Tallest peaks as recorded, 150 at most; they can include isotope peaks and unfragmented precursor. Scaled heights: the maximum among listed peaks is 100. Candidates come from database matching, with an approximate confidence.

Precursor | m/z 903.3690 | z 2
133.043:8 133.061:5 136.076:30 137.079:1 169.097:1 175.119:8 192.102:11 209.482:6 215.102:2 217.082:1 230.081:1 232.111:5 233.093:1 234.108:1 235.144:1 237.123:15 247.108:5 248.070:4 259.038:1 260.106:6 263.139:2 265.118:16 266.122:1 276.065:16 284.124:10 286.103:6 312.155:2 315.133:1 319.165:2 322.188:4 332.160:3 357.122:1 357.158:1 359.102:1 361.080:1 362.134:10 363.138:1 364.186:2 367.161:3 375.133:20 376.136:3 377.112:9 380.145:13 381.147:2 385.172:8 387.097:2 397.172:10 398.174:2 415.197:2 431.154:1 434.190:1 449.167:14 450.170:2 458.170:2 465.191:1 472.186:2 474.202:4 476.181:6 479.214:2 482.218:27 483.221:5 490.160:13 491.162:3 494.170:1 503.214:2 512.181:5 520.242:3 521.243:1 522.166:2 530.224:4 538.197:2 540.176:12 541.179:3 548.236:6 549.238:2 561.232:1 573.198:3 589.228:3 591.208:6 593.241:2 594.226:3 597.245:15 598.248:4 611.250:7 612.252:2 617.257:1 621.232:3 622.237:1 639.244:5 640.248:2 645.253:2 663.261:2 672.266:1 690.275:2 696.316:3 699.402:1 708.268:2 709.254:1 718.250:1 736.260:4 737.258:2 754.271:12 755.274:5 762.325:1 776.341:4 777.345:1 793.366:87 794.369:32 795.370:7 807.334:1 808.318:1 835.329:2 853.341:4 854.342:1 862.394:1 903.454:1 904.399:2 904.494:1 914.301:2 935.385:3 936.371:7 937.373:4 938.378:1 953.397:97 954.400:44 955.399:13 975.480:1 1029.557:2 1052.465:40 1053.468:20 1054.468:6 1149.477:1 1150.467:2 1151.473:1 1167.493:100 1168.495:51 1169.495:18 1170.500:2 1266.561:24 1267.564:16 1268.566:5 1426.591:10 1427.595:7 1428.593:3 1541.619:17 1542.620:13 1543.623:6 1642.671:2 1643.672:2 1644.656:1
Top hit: YTDC(+57.02)VDVC(+57.02)PVDC(+57.02)FR
Reliability: 99%
Other contenders: none in contention
Modified residues: carbamidomethylation on C4, carbamidomethylation on C8 and carbamidomethylation on C12; Elemental formula: C75H112N20O26S3; Theoretical neutral mass: 1804.7219 Da; Precursor mass error: +0.9 ppm; Cleavages seen: 13 of 13; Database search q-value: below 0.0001; From protein: Ferredoxin (H16_A2591, Q0K8J7); Protein's organism: Cupriavidus necator; Neutral mass: 1804.723 Da; Order not shown by the fragments: none
Fragment matches:
- 133.043: imm C(cam)
- 136.076: imm Y
- 137.079: imm Y M+1
- 175.119: y1
- 215.102: internal VD
- 217.082: internal TD
- 232.111: internal C(+57.02)V-CO
- 237.123: a2
- 247.108: b2-H2O
- 248.070: internal DC(+57.02)-CO
- 260.106: internal C(+57.02)V
- 265.118: b2
- 266.122: b2 M+1
- 276.065: internal DC(+57.02)
- 312.155: internal PVD
- 322.188: y2
- 357.158: internal VC(+57.02)P
- 359.102: internal TDC(+57.02)-H2O
- 362.134: b3-H2O
- 363.138: b3-H2O M+1
- 375.133: internal DC(+57.02)V
- 376.136: internal DC(+57.02)V M+1
- 377.112: internal TDC(+57.02)
- 380.145: b3
- 381.147: b3 M+1
- 465.191: y3-NH3
- 472.186: internal DVC(+57.02)P
- 474.202: internal C(+57.02)VDV
- 476.181: internal TDC(+57.02)V
- 482.218: y3
- 483.221: y3 M+1
- 490.160: internal DC(+57.02)VD
- 491.162: internal DC(+57.02)VD M+1
- 512.181: a4
- 522.166: b4-H2O
- 540.176: b4
- 541.179: b4 M+1
- 597.245: y4
- 598.248: y4 M+1
- 611.250: a5
- 612.252: a5 M+1
- 621.232: b5-H2O
- 622.237: b5-H2O M+1
- 639.244: b5
- 640.248: b5 M+1
- 696.316: y5
- 736.260: b6-H2O
- 737.258: b6-H2O M+1
- 754.271: b6
- 755.274: b6 M+1
- 776.341: y6-NH3
- 777.345: y6-NH3 M+1
- 793.366: y6
- 794.369: y6 M+1
- 795.370: y6 M+2
- 835.329: b7-H2O
- 853.341: b7
- 854.342: b7 M+1
- 935.385: y7-H2O
- 936.371: y7-NH3
- 937.373: y7-NH3 M+1
- 938.378: y7-NH3 M+2
- 953.397: y7
- 954.400: y7 M+1
- 955.399: y7 M+2
- 1052.465: y8
- 1053.468: y8 M+1
- 1054.468: y8 M+2
- 1149.477: y9-H2O
- 1150.467: y9-NH3
- 1151.473: y9-NH3 M+1
- 1167.493: y9
- 1168.495: y9 M+1
- 1169.495: y9 M+2
- 1170.500: y9 M+3
- 1266.561: y10
- 1267.564: y10 M+1
- 1268.566: y10 M+2
- 1426.591: y11
- 1427.595: y11 M+1
- 1428.593: y11 M+2
- 1541.619: y12
- 1542.620: y12 M+1
- 1543.623: y12 M+2
- 1642.671: y13
- 1643.672: y13 M+1

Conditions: The material is from Cupriavidus necator H16. The peptides come from proteins digested with trypsin. Instrument: Q Exactive HF; fragmentation: HCD.